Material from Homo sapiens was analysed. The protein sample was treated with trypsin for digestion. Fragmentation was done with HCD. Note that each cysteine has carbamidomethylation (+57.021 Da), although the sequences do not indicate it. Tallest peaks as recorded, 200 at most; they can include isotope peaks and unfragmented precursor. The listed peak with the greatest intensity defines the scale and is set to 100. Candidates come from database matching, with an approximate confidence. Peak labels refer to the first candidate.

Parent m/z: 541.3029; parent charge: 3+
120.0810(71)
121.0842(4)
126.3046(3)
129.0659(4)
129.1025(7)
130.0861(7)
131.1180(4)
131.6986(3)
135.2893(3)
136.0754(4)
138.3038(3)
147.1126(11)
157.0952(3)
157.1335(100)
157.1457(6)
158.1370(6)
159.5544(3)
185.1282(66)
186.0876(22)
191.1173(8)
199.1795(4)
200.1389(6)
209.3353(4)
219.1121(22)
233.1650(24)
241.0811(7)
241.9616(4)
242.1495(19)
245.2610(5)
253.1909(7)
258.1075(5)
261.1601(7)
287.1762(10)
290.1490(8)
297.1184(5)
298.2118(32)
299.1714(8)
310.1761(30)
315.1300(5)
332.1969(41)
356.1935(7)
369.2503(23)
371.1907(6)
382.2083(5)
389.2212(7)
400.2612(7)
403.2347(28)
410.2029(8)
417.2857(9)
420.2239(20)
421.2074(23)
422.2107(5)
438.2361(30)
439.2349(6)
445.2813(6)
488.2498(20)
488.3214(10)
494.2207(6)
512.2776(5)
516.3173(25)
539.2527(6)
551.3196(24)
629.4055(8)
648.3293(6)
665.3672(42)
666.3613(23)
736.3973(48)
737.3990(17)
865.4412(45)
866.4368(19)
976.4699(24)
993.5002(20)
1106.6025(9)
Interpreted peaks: {"120.08": "imm F", "121.08": "imm F M+1", "129.10": "y1-H2O", "130.09": "y1-NH3", "136.08": "imm Y", "147.11": "y1", "157.13": "a2", "158.14": "a2 M+1", "185.13": "b2", "186.09": "internal AN", "191.12": "internal AF-CO", "219.11": "internal AF", "233.17": "internal FL-CO", "242.15": "internal LQ", "258.11": "internal QE", "261.16": "internal FL", "297.12": "internal EAN-H2O", "298.21": "b3", "299.17": "internal ANI", "310.18": "y2", "315.13": "internal EAN", "332.20": "internal LAF", "356.19": "internal NIQ", "369.25": "b4", "371.19": "internal LQE", "389.22": "internal FLQ", "420.22": "y3-H2O", "421.21": "y3-NH3", "422.21": "y3-NH3 M+1", "438.24": "y3", "445.28": "internal LLAF", "488.25": "y8-H2O 2+", "488.32": "a5", "516.32": "b5", "551.32": "y4", "629.41": "b6", "648.33": "y5-NH3", "665.37": "y5", "736.40": "y6", "737.40": "y6 M+1", "865.44": "y7", "866.44": "y7 M+1", "976.47": "y8-NH3", "993.50": "y8"}
Ranked matches:
* ALLAFLQEANIQYK	almost certain
PTMs: none
Calculated mass: 1620.8875 Da
Precursor mass error: -0.4 ppm
Intensity explained: 82%
Cleavages seen: 12 of 13
Source protein: Carboxypeptidase A6 (CPA6, Q8N4T0)
Taxon: Homo sapiens
Precursor neutral mass: 1620.887 Da
Stretches of unproven order: A1-L2